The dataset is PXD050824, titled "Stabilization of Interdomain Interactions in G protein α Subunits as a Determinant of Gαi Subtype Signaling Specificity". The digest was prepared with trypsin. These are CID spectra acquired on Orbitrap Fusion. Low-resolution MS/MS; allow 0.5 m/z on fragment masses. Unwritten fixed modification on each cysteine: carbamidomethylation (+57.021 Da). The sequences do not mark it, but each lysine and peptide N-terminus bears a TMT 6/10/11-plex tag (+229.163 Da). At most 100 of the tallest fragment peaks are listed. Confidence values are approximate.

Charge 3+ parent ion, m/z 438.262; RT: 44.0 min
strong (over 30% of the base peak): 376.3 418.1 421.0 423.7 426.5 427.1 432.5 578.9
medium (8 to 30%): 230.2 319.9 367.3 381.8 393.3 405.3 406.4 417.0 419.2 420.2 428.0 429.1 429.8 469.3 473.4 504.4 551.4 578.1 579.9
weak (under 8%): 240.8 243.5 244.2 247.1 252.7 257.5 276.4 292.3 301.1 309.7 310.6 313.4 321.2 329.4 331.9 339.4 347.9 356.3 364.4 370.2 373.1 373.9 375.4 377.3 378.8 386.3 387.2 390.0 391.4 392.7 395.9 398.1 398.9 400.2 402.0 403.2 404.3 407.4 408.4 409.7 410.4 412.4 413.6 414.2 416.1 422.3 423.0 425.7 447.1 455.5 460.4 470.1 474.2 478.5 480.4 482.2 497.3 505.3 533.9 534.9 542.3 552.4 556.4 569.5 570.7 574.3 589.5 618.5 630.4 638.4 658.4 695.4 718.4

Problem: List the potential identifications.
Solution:
1. HIASGNQK (98%)

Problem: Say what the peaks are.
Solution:
parent-H2O+++: 432.5
y1: 376.3
b6++: 405.3
b7++: 469.3
b3: 551.4
y2: 504.4
y5++: 381.8
b4++: 319.9
b1: 367.3
y1 isotope: 377.3
b3 isotope: 552.4
b2: 480.4
y2 isotope: 505.3
y3: 618.5

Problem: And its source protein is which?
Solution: Ankyrin repeat domain-containing protein 27 (ANKRD27, Q96NW4), residues 404 to 411.

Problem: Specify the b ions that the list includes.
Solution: b1, b2, b3, b4, b6 and b7.

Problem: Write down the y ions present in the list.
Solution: y1, y2, y3 and y5.

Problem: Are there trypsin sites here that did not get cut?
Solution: There are none.